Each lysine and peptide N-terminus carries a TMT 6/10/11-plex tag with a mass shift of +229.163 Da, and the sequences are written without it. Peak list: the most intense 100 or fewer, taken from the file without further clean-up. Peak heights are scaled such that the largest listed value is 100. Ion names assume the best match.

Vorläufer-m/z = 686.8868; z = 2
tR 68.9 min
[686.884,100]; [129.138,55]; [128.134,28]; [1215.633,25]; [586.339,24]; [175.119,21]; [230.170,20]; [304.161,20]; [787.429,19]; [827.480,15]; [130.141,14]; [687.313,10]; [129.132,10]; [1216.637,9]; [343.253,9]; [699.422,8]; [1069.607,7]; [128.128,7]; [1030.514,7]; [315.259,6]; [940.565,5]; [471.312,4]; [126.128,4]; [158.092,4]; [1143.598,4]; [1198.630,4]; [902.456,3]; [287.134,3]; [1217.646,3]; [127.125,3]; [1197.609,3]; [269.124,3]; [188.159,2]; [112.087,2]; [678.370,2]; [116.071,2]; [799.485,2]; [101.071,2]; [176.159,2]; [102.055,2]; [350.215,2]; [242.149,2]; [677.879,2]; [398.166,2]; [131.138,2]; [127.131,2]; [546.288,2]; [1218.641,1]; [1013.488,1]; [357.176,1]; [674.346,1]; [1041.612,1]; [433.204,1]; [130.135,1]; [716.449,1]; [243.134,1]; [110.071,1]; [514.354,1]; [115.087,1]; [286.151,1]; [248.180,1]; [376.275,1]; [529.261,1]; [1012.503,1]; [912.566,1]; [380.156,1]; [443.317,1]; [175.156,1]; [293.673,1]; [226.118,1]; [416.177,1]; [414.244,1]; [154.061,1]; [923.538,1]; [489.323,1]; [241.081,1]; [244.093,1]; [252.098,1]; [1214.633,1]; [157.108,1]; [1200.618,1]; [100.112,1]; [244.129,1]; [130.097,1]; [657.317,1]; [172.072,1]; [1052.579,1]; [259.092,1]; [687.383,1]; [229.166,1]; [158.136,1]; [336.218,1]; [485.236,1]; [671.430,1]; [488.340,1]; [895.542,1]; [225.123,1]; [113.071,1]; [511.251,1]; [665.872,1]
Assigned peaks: [(175.12, "y1"), (304.16, "y2"), (433.20, "y3"), (546.29, "y4"), (674.35, "y5"), (787.43, "y6"), (902.46, "y7"), (1030.51, "y8"), (343.25, "b1"), (471.31, "b2"), (586.34, "b3"), (699.42, "b4"), (827.48, "b5"), (940.57, "b6"), (1069.61, "b7"), (157.11, "y1-H2O"), (158.09, "y1-NH3"), (286.15, "y2-H2O"), (287.13, "y2-NH3"), (416.18, "y3-NH3"), (529.26, "y4-NH3"), (657.32, "y5-NH3"), (1012.50, "y8-H2O"), (1013.49, "y8-NH3"), (923.54, "b6-NH3"), (1052.58, "b7-NH3"), (315.26, "a1"), (443.32, "a2"), (671.43, "a4"), (799.49, "a5"), (912.57, "a6"), (1041.61, "a7"), (677.88, "precursor-H2O²⁺"), (678.37, "precursor-NH3²⁺"), (686.88, "precursor²⁺"), (225.12, "int(LE-H2O)"), (241.08, "int(EE-H2O)"), (242.15, "int(LQ)"), (243.13, "int(LE)"), (244.09, "int(QD)"), (259.09, "int(EE)"), (357.18, "int(QDL)"), (485.24, "int(QDLQ)"), (101.07, "immonium Q"), (102.06, "immonium E"), (112.09, "immonium R-NH3"), (230.17, "tag ion"), (126.13, "reporter ion"), (127.13, "reporter ion"), (127.13, "reporter ion"), (128.13, "reporter ion"), (128.13, "reporter ion"), (129.13, "reporter ion"), (129.14, "reporter ion"), (130.14, "reporter ion"), (130.14, "reporter ion"), (131.14, "reporter ion"), (687.38, "precursor²⁺ isotope")]
Hits: {"LQDLQLEER": 0.99}
PTMs: only the fixed ones
Elemental formula: C56[13C]4H102N15[15N]O20
Calculated monoisotopic mass: 1371.7561 Da
Matched intensity: 83%
Bonds covered: 8 of 8
Measured neutral mass: 1371.759 Da
Residues whose order the peaks leave open: none

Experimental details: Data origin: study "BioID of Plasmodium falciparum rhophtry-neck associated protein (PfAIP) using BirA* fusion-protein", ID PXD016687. Organism: Plasmodium falciparum. The study characterises the rhoptry protein ARO and its interacting protein AIP in Plasmodium falciparum and their role in red blood cell invasion. Proximity biotinylation (DiQ-BioID) was used: parasites expressing PfAIP-2xFKBP-GFP and a mCherry-FRB-BirA* ligase were split into rapalog-treated and untreated cultures, biotinylated proteins were enriched and compared by TMT labelling. Recorded for this sample: material: schizont-infected erythrocytes; genotype: PfAIP-2xFKBP-GFP with mCherry-FRB-BirA* ligase; extract: streptavidin enrichment of biotinylated proteins; method: TMT labelling, nanoLC-MS/MS Q Exactive Plus, positive DDA; mixed samples: rapalog-treated and untreated. Digested with trypsin.